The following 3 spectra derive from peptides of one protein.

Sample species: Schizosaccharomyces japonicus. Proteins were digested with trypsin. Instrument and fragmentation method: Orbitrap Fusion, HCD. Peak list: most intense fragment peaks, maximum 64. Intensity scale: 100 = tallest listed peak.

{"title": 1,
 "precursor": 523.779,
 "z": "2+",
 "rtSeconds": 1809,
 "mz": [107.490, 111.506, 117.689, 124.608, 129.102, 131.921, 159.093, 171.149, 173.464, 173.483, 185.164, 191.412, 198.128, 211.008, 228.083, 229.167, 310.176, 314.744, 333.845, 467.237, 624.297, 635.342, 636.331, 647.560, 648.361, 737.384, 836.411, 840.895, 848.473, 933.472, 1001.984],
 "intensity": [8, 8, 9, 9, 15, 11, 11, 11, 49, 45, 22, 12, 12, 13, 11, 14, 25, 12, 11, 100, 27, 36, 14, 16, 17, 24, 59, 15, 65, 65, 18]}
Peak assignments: 310.176 y2; 635.342 y5; 836.411 y7; 933.472 y8; 467.237 y8++; 737.384 b7; 129.102 y1-H2O; 624.297 internal-PSNPID
Ranking:
#1 IPSNPIDYK - firm

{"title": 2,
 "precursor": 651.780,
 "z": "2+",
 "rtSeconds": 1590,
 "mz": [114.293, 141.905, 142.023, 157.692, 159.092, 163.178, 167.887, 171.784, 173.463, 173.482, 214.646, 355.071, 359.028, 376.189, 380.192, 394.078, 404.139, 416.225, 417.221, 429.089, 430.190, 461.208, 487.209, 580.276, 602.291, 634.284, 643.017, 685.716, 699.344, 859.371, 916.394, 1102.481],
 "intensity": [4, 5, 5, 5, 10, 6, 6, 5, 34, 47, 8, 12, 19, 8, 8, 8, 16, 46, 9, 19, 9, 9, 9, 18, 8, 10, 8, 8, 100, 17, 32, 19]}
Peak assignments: 416.225 y4; 602.291 y6; 699.344 y7; 859.371 y8; 430.190 y8++; 916.394 y9; 1102.481 y10; 404.139 internal-WGC[+57.0215]; 159.092 imm W
Ranking:
#1 AEWGC[+57.0215]PADPSGR - firm

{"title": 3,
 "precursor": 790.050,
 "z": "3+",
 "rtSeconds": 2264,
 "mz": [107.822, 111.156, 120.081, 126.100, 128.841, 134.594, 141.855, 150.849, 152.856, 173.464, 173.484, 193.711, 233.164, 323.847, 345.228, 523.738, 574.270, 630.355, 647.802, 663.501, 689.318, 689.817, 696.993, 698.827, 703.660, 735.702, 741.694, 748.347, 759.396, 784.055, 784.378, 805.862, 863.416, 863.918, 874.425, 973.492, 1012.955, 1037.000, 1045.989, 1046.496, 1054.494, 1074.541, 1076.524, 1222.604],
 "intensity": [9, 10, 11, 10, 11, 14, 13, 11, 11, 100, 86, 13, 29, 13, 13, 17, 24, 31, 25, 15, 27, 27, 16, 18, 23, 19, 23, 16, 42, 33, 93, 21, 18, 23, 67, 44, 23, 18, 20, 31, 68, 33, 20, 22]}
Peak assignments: 345.228 y3; 630.355 y6; 759.396 y7; 874.425 y8; 973.492 y9; 1074.541 y10; 863.416 y15++; 1054.494 y19++; 1046.496 b9; 523.738 b9++; 574.270 b10++; 647.802 b11++; 1045.989 y19-NH3++; 689.318 b12-H2O++; 233.164 a2; 784.055 precursor-H2O+++; 784.378 precursor-NH3+++; 120.081 imm F; 689.817 b12-H2O++ isotope; 863.918 y15++ isotope
Ranking:
#1 FLGTSHHEHTFTVDEGLDAVR - firm

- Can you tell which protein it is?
  asparagine synthase (glutamine-hydrolyzing) (asn1, B6K745).

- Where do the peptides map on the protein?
  IPSNPIDYK (204-212), FLGTSHHEHTFTVDEGLDAVR (298-318), AEWGCPADPSGR (537-548).

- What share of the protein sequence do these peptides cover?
  42 of the 558 residues, or 8%.